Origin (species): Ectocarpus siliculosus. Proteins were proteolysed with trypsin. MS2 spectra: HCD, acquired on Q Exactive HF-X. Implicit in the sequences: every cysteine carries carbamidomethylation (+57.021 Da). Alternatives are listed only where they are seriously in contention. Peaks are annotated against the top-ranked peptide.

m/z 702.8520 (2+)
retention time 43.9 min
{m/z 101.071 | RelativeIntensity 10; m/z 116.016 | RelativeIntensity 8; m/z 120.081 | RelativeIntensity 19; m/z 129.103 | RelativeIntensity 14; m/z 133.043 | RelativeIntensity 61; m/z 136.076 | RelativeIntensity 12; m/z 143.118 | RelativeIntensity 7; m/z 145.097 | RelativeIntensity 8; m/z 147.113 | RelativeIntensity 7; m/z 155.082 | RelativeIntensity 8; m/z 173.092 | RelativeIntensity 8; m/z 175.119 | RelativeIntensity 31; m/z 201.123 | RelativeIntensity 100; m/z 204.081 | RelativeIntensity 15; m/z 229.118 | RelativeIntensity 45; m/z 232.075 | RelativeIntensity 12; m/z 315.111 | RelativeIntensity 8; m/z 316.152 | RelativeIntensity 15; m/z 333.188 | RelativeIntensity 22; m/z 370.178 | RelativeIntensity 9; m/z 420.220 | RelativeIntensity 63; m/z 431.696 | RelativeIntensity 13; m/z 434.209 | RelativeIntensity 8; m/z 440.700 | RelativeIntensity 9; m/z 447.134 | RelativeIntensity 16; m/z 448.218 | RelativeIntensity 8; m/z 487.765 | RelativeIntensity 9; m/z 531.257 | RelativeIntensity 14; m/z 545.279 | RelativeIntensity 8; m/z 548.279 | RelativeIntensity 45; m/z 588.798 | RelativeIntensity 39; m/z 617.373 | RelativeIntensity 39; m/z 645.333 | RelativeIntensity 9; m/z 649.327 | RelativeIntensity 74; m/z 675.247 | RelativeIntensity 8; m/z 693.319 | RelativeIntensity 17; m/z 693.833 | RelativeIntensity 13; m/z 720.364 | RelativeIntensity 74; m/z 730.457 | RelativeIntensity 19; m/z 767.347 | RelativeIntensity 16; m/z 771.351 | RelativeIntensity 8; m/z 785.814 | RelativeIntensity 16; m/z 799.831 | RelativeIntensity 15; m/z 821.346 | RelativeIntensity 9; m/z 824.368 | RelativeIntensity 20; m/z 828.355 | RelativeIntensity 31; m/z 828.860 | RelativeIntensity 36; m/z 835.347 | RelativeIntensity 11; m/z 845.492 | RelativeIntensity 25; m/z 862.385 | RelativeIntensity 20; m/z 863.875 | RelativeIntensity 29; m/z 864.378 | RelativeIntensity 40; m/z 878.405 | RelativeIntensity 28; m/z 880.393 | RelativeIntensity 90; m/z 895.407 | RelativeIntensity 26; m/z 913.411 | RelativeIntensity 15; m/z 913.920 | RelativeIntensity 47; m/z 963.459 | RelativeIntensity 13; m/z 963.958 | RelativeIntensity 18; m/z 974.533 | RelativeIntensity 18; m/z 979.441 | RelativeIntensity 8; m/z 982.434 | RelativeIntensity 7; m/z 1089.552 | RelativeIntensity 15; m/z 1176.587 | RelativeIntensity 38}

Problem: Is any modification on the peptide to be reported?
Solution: No modifications to list.

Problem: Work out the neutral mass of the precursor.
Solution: Computed: 1403.689 Da. Method: (m/z − 1.00728) × 2.

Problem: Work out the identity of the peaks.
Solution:
147.113 y1 +K
617.373 y5
730.457 y6 +I
845.492 y7 +D
974.533 y8 +E
487.765 y8²⁺
1089.552 y9 +D
545.279 y9²⁺
1176.587 y10 +S
588.798 y10²⁺
645.333 y11²⁺ +L
229.118 b2 +DL
316.152 b3 +S
675.247 b6 +DED
129.103 y1-H2O
201.123 a2
447.134 internal SDED

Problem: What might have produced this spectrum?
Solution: DLSDEDISNLRK (secure, 99%)

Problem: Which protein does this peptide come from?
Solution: Small ribosomal subunit protein uS13c (rps13, D1J733), residues 51 to 62.

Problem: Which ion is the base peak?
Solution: At m/z 201.123: a2, corresponding to the first 2 residues (DL), charge 1+, minus CO.